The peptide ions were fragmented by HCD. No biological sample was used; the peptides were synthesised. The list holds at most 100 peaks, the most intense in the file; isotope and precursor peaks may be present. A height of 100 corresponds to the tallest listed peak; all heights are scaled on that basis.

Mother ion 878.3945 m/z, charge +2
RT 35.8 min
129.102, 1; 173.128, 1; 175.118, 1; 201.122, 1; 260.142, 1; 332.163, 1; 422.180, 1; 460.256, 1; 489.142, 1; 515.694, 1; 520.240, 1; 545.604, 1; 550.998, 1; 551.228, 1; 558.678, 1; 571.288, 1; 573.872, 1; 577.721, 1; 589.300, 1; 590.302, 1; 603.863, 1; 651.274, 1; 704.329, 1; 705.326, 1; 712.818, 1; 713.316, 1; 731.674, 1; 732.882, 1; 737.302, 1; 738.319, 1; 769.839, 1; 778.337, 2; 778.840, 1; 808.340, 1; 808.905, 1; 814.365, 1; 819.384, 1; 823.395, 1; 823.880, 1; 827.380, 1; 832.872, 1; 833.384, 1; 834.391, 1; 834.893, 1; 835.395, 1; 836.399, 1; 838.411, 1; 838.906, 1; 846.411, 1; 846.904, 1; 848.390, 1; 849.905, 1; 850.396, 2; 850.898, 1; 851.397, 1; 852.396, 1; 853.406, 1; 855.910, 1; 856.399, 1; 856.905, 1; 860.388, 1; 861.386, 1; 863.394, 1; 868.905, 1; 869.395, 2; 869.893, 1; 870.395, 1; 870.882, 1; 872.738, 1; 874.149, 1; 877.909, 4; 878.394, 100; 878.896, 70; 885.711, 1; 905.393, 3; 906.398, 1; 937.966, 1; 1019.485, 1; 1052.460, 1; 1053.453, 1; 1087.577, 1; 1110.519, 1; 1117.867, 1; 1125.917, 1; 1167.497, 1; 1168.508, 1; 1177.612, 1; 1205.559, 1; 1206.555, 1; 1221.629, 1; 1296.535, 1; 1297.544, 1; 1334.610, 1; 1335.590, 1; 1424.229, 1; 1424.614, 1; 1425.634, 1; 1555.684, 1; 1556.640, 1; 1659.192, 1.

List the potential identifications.
SIMKEDFPAWESC[Carbamidomethyl]R (confidence 99%)

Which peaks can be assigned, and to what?
173.128 a2
175.118 y1
201.122 b2
260.142 int. MK
332.163 b3
422.180 y3
460.256 b4
520.240 int. KEDF
551.228 y4
571.288 b5-H2O
589.300 b5
590.302 b5 iso1
704.329 b6
705.326 b6 iso1
712.818 y11(2+)
713.316 y11(2+) iso1
737.302 y5
778.337 y12(2+)
778.840 y12(2+) iso1
808.340 y6
833.384 b7-H2O
869.395 prec-H2O(2+)
869.893 prec-H2O(2+) iso1
870.395 prec-H2O(2+) iso2
878.394 prec(2+)
878.896 prec(2+) iso1
905.393 y7
906.398 y7 iso1
1019.485 b9
1052.460 y8
1167.497 y9
1168.508 y9 iso1
1205.559 b10
1206.555 b10 iso1
1296.535 y10
1297.544 y10 iso1
1334.610 b11
1424.614 y11
1555.684 y12

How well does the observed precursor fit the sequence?
m/z calculated: 878.3951. Resulting error: -0.7 ppm.

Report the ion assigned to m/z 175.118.
m/z 175.118, ion y1, the last residue (R), charge 1+.

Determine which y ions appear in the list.
y1, y3, y4, y5, y6, y7, y8, y9, y10, y11 and y12.

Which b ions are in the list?
b2, b3, b4, b5, b6, b9, b10 and b11.